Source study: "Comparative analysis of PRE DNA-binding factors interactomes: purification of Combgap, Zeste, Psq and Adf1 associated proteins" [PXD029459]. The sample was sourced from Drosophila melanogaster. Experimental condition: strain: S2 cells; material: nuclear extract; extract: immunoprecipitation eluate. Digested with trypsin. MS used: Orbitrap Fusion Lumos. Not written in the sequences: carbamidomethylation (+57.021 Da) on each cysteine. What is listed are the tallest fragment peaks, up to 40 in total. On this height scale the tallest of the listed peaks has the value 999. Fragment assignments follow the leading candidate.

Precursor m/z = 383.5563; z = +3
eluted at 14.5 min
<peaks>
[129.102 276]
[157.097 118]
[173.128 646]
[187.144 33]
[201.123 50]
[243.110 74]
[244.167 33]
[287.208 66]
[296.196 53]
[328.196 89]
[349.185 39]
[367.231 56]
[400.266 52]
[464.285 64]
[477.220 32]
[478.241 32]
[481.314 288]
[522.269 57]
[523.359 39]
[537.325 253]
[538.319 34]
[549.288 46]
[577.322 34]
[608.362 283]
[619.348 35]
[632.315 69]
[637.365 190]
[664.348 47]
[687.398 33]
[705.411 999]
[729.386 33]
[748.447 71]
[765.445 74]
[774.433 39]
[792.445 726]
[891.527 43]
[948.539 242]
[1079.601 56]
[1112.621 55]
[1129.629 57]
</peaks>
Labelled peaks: y2 +PK 244.167, y3 +R 400.266, y4 +H 537.325, y5 +A 608.362, y6 +P 705.411, y7 +S 792.445, y8 +V 891.527, y9 +G 948.539, b2 +TV 201.123, y1-H2O 129.102, y7-H2O 774.433, a2 173.128, internal VG 157.097
Hits:
* TVGVSPAHRPK | 99%
Formula: C50H85N17O14
Calculated mass: 1147.6462 Da
Precursor mass error: +0.8 ppm
Matched intensity: 68%
From protein: Eukaryotic translation initiation factor 3 subunit F-1 (eIF3f1, Q9VN50)
Position in protein: 171-181
Order not shown by the fragments: T1-V2, P10-K11